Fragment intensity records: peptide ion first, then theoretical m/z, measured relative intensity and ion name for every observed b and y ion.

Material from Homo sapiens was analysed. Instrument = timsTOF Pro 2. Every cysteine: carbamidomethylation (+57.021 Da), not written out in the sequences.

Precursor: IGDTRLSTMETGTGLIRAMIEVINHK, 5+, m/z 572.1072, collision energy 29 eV
284.172 69 y2
398.215 55 y3
492.271 100 y8++
511.299 63 y4
543.289 32 b5
610.367 87 y5
662.382 90 y11++
682.330 54 b13++
739.410 34 y6
747.435 72 y13++
826.469 52 y15++
844.452 44 b8
876.993 57 y16++
975.493 53 b9
1003.014 91 b19++
1059.556 55 b20++
1104.535 59 b10

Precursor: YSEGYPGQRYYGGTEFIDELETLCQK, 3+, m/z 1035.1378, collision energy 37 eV
380.145 59 b3
437.167 52 b4
600.230 97 b5
649.334 54 y5
778.376 76 y6
790.344 53 b14++
813.390 58 y13++
870.411 88 y15++
891.460 51 y7
984.942 100 b17++
1038.464 20 b9
1042.455 52 b18++
1106.977 45 b19++
1135.530 45 y9
1228.040 41 b21++
1248.614 37 y10
1252.592 69 y21++
1278.564 70 b22++
1335.106 74 b23++

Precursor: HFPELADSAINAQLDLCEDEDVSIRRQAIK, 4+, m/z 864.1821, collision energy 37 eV
285.135 37 b2
449.209 58 b8++
484.727 100 b9++
511.230 62 b4
541.269 75 b10++
624.314 56 b5
633.809 60 b12++
695.351 44 b6
697.839 49 b13++
779.913 75 y13++
810.378 49 b7
859.928 38 y14++
897.410 55 b8
916.470 40 y15++
948.451 66 b17++
968.447 40 b9
973.984 42 y16++
1030.526 84 y17++
1081.531 40 b10
1094.555 86 y18++
1130.073 40 y19++
1187.095 74 y20++
1266.611 33 b12

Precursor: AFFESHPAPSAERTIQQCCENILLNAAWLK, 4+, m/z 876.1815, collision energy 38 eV
444.206 79 b8++
464.784 68 y8++
517.313 71 y4
588.350 100 y5
702.393 55 y6
714.339 50 b13++
764.863 72 b14++
815.477 71 y7
816.367 20 b7
821.405 50 b15++
885.434 59 b16++
928.561 32 y8
949.463 48 b17++
1029.479 46 b18++
1071.489 34 b10
1109.494 59 b19++
1155.688 46 y10
1216.115 30 y20++
1231.037 59 b21++
1284.731 17 y11
1287.579 20 b22++

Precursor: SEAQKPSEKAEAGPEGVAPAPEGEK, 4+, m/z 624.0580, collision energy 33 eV
288.119 100 b3
333.177 33 y3
364.185 63 y7++
399.703 93 y8++
416.178 24 b4
462.219 24 y4
528.770 98 b10++
559.272 27 y5
630.309 65 y6
641.325 22 b6
657.320 72 b13++
727.362 76 y7
728.357 31 b7
770.368 38 b15++
798.399 51 y8
798.879 65 b16++
975.476 5 y20++

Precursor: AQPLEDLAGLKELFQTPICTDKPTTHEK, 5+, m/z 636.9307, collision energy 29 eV
308.158 31 y5++
413.214 42 y3
420.732 41 y7++
514.262 29 y4
539.282 7 b5
608.785 30 y10++
633.340 27 b12++
654.309 21 b6
665.327 58 y11++
689.882 29 b13++
712.362 21 y6
713.853 100 y12++
764.377 78 y13++
767.393 18 b7
838.430 20 b8
840.457 48 y7
895.452 35 b9
901.941 43 y15++
955.484 36 y8
958.483 18 y16++
1008.536 23 b10
1023.004 33 y17++
1056.532 3 y9
1143.594 15 y19++
1216.563 21 y10
1426.699 30 y12

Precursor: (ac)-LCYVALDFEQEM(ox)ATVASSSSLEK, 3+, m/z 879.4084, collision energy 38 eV
389.239 13 y3
476.271 40 y4
563.304 13 y5
578.264 21 b4
613.800 60 y12++
650.336 47 y6
737.368 95 y7
742.351 39 y14++
808.405 100 y8
877.412 29 b7
880.406 4 y16++
937.920 24 y17++
994.462 30 y18++
1029.980 41 y19++
1079.515 44 y20++
1153.523 16 b9
1161.046 10 y21++
1226.593 33 y12
1355.636 8 y13
1612.737 28 y15

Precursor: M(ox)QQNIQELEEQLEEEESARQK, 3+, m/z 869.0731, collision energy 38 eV
276.101 69 b2
404.160 70 b3
424.217 100 y7++
518.203 44 b4
589.342 62 y5
609.802 75 y10++
631.287 83 b5
673.831 54 y11++
759.345 45 b6
802.874 74 y13++
847.427 82 y7
888.388 58 b7
923.937 67 y15++
976.469 12 y8
987.966 71 y16++
1044.508 60 y17++
1101.530 56 y18++
1105.512 29 y9
1130.515 20 b9
1165.559 57 y19++
1229.588 25 y20++
1346.655 59 y11
1387.616 15 b11

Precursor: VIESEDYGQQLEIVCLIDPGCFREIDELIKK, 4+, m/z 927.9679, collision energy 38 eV
342.202 5 b3
429.234 34 b4
501.376 33 y4
558.277 34 b5
630.419 31 y5
673.304 41 b6
802.927 74 y13++
836.367 45 b7
860.440 43 y14++
893.389 45 b8
916.982 71 y15++
973.524 56 y16++
1021.447 20 b9
1053.540 100 y17++
1103.074 48 y18++
1149.506 39 b10
1159.616 45 y19++
1224.137 79 y20++
1262.590 23 b11
1280.679 26 y21++
1391.633 28 b12
1504.717 29 b13
1603.785 12 b14
1604.846 20 y13

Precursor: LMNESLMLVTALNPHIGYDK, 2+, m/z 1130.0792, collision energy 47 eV
482.225 100 y4
575.249 57 b5
595.309 59 y5
688.333 44 b6
819.374 10 b7
829.420 65 y7
932.458 67 b8
943.463 44 y8
1031.526 34 b9
1056.547 36 y9
1127.584 46 y10
1132.574 34 b10
1228.632 83 y11
1316.695 37 b12
1327.700 62 y12
1430.738 41 b13
1440.785 22 y13

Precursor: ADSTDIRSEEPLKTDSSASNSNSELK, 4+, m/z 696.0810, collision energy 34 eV
476.271 38 y4
590.314 100 y5
677.346 34 y6
772.384 40 b14++
791.389 51 y7
829.897 25 b15++
873.413 41 b16++
878.421 31 y8
903.939 16 y17++
916.929 35 b17++
952.448 51 b18++
975.438 26 b9
995.964 51 b19++
1036.491 23 y10
1104.480 57 b10
1123.523 25 y11

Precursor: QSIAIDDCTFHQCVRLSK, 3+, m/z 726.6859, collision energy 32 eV
216.098 51 b2
234.145 46 y2
329.182 52 b3
347.229 29 y3
381.718 35 y6++
400.219 16 b4
445.747 36 y7++
503.330 34 y4
513.303 25 b5
514.277 32 y8++
587.811 27 y9++
602.398 28 y5
644.785 19 b11++
718.350 45 y11++
743.357 36 b7
762.429 47 y6
775.864 30 y12++
833.377 100 y13++
889.919 48 y14++
890.488 28 y7
925.438 45 y15++
972.956 42 b16++
981.980 44 y16++
1016.472 47 b17++
1025.496 32 y17++
1027.547 43 y8
1174.615 32 y9
1665.747 25 y13

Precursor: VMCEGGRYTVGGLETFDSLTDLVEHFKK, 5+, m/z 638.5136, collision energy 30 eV
231.116 47 b2
391.147 51 b3
422.276 40 y3
508.282 38 y8++
558.806 56 y9++
605.771 51 b11++
634.282 35 b12++
658.864 100 y11++
688.378 53 y5
690.824 63 b13++
716.378 64 y12++
755.345 35 b14++
787.446 49 y6
789.912 33 y13++
805.869 59 b15++
840.436 58 y14++
900.530 27 y7
904.957 11 y15++
980.432 20 b18++
1015.557 28 y8
1054.444 37 b9
1116.605 4 y9
1210.534 21 b11
1267.556 46 b12
1431.748 56 y12